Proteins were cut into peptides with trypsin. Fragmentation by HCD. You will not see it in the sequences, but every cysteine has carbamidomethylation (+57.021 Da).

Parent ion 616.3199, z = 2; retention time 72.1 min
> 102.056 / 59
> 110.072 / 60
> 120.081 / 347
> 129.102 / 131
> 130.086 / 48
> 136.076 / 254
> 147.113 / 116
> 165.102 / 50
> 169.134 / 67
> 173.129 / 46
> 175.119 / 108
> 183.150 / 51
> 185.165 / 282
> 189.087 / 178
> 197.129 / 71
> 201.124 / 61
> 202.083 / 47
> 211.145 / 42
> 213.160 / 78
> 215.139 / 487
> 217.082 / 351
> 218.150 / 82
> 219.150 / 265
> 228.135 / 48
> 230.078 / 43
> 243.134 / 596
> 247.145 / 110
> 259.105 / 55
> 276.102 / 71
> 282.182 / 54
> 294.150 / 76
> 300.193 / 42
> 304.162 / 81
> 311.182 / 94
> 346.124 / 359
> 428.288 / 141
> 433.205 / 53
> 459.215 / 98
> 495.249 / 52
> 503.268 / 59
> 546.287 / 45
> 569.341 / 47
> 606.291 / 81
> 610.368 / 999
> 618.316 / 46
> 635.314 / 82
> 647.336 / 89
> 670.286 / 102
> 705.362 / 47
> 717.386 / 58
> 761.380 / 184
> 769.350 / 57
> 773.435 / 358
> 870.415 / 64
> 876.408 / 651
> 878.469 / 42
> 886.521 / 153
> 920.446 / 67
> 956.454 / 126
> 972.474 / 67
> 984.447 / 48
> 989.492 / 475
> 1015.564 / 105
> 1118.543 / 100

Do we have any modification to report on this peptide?
Nope.

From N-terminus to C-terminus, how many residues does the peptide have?
Residues: 11.

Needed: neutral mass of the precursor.
1230.625 Da, from (m/z − 1.00728) × 2.

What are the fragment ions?
102.056 imm E | 136.076 imm Y | 189.087 a_2 | 217.082 b_2 | 282.182 y_3-H2O | 300.193 y_3 | 311.182 internal PGR | 346.124 b_3 | 459.215 b_4 | 610.368 y_6 | 773.435 y_7 | 886.521 y_8 | 1015.564 y_9

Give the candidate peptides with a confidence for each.
1) SEELYPGRPLA | confident

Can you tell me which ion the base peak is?
The peak at m/z 610.368 is the ion y_6, which here means the last 6 residues (PGRPLA), charge 1+.